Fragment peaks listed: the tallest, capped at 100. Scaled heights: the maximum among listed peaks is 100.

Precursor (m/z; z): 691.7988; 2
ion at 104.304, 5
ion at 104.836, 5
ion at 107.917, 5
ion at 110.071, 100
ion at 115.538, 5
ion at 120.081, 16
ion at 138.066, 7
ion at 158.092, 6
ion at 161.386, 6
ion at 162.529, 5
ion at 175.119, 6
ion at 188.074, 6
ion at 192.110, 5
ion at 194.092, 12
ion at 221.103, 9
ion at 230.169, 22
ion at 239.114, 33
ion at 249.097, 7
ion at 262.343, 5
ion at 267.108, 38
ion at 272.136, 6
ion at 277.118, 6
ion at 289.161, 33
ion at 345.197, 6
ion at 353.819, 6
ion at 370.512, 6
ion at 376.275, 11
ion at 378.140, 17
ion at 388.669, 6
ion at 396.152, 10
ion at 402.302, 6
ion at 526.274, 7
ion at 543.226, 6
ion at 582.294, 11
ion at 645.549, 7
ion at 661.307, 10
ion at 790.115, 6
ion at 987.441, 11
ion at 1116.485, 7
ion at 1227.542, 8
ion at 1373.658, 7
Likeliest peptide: HEEFEEGC[Methylthio]K[TMT6plex]
How sure: confident
Runners-up: none found
Mods: methylthio (MMTS) blocking on C8 and a TMT 6/10/11-plex tag on K9 | Elemental formula: C55[13C]4H88N13[15N]O20S2 | Monoisotopic mass: 1381.5845 Da | Intensity explained: 60% | Bonds covered: 5 of 8 | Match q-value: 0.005 | Protein match: Nucleoredoxin (NXN, G1SH26) | Residues: 381-389
Explained peaks:
y1	376.275
y3	582.294
y6	987.441
y7	1116.485
b2	267.108
b3	396.152
b4	543.226
b2-H2O	249.097
b3-H2O	378.140
a2	239.114
internal EF	277.118
Imm-H	110.071
Imm-F	120.081
whole tag	230.169

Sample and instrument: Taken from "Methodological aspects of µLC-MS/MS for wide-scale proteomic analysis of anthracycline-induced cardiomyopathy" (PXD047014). The sample under study is from Oryctolagus cuniculus. Proteins were digested with trypsin. Which instrument and fragmentation? Q Exactive and HCD.